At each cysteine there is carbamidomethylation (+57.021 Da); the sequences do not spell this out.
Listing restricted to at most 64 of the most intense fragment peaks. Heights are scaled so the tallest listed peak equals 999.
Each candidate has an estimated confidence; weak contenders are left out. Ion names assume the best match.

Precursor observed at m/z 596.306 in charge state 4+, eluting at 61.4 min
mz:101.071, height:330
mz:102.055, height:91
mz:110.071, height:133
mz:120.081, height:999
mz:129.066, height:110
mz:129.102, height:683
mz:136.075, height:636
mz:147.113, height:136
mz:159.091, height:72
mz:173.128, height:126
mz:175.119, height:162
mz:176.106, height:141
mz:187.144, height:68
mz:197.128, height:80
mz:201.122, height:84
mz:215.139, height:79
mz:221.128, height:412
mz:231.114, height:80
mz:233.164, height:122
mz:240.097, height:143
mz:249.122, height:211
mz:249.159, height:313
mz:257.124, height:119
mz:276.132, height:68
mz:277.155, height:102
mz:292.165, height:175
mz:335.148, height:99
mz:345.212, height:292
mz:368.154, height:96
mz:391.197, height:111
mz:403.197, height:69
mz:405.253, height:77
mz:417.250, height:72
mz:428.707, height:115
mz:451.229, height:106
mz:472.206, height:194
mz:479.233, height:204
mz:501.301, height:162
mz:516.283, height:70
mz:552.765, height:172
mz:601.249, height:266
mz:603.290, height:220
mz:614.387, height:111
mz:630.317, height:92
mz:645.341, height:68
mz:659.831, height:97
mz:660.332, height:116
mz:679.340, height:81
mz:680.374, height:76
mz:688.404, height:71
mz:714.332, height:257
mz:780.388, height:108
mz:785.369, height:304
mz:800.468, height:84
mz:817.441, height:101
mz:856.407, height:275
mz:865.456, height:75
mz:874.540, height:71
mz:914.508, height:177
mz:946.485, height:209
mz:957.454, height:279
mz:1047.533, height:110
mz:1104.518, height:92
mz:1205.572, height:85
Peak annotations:
m/z 175.119: y1
m/z 335.148: y2
m/z 472.206: y3
m/z 601.249: y4
m/z 714.332: y5
m/z 785.369: y6
m/z 856.407: y7
m/z 428.707: y7++
m/z 957.454: y8
m/z 479.233: y8++
m/z 1104.518: y9
m/z 552.765: y9++
m/z 1205.572: y10
m/z 603.290: y10++
m/z 659.831: y11++
m/z 292.165: b2
m/z 680.374: b5
m/z 187.144: int. LT-CO
m/z 197.128: int. LT-H2O
m/z 215.139: int. LT
m/z 221.128: int. TF-CO
m/z 231.114: int. TF-H2O
m/z 249.122: int. TF
m/z 257.124: int. QQ
m/z 276.132: int. FQ
m/z 391.197: int. FTAA
m/z 451.229: int. ALEH
m/z 101.071: imm Q
m/z 102.055: imm E
m/z 110.071: imm H
m/z 120.081: imm F
m/z 136.075: imm Y
m/z 660.332: y11++ 13C
Suggested sequence: YKLFQQQQLTFTAALEHCR - confident, 99%
Modifications: only the fixed ones | Molecular formula: C107H164N30O30S | Calculated mass: 2381.1950 Da | Matched intensity: 61% | Backbone bonds with an ion: 13 of 18 | Protein match: Sperm acrosome-associated protein 9 (SPACA9, Q96E40) | Protein positions: 15-33 | Taxon: Homo sapiens | Measured neutral mass: 2381.195 Da | Residues whose order the peaks leave open: Y1-K2, L3-Q5

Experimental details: The analysed material came from Homo sapiens. Sample conditions: material: ejaculated spermatozoa. Proteins were digested with trypsin. These are HCD spectra.